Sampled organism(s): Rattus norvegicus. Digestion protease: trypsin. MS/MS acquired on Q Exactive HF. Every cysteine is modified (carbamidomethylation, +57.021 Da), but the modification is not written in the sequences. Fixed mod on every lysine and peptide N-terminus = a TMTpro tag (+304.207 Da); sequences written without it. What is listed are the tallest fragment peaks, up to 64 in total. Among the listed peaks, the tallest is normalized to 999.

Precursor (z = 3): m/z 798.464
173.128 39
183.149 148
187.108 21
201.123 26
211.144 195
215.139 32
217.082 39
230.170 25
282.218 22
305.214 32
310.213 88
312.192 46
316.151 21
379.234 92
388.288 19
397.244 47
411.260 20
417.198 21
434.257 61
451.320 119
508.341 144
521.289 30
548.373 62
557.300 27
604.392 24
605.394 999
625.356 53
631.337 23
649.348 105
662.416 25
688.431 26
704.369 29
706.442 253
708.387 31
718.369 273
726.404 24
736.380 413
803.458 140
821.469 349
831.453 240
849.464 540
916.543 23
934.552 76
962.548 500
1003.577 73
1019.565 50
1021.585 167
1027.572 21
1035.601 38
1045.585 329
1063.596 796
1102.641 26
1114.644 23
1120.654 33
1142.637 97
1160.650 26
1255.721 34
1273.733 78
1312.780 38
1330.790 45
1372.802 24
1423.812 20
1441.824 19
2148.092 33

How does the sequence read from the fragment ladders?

With a charge of 3+, the precursor at m/z 798.464 amounts to 2392.370 Da as a neutral molecule.

y series | from C-terminus | start H2O + H+ (19.018):
y1 451.320: +432.302 = K(+304.21)
y2 508.341: +57.021 = G
y3 605.394: +97.053 = P
y4 706.442: +101.048 = T
y5 821.469: +115.027 = D
y6 934.552: +113.083 = L/I
y7 1021.585: +87.033 = S
y8 1120.654: +99.069 = V
y10 1330.790: +210.136 = a gap that may be L/I + P (this step gives no order)
From the last y ion up to MH+: 1062.59 = a gap of unknown composition

The b series goes from the N-terminus, and its starting value is a proton (1.007):
b1 434.257: +433.250 = E with the terminal +304.21
b2 521.289: +87.032 = S
b3 649.348: +128.059 = Q
b4 736.380: +87.032 = S
b5 849.464: +113.084 = L/I
b6 962.548: +113.084 = L/I
b7 1063.596: +101.048 = T
b8 1160.650: +97.054 = P
b9 1273.733: +113.083 = L/I
b10 1372.802: +99.069 = V

Matched to ESQSILTPLVSLDTPGK, 2392.371 Da calc. These steps cannot tell L from I.

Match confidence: near certain
Identified fragments: 173.128 is internal SI-CO | 183.149 is internal PL-CO | 187.108 is internal VS | 201.123 is internal SI | 211.144 is internal PL | 215.139 is internal LT | 217.082 is internal DT | 305.214 is cleaved tag | 310.213 is internal PLV | 312.192 is internal LTP | 316.151 is internal SLD | 397.244 is internal PLVS | 411.260 is internal TPLV | 417.198 is internal SLDT | 434.257 is b1 | 451.320 is y1 | 508.341 is y2 | 521.289 is b2 | 605.394 is y3 | 625.356 is internal PLVSLD | 631.337 is b3-H2O | 649.348 is b3 | 688.431 is y4-H2O | 706.442 is y4 | 708.387 is a4 | 718.369 is b4-H2O | 736.380 is b4 | 803.458 is y5-H2O | 821.469 is y5 | 831.453 is b5-H2O | 849.464 is b5 | 916.543 is y6-H2O | 934.552 is y6 | 962.548 is b6 | 1003.577 is y7-H2O | 1021.585 is y7 | 1035.601 is a7 | 1045.585 is b7-H2O | 1063.596 is b7 | 1102.641 is y8-H2O | 1120.654 is y8 | 1142.637 is b8-H2O | 1160.650 is b8 | 1255.721 is b9-H2O | 1273.733 is b9 | 1312.780 is y10-H2O | 1330.790 is y10 | 1372.802 is b10 | 1441.824 is b11-H2O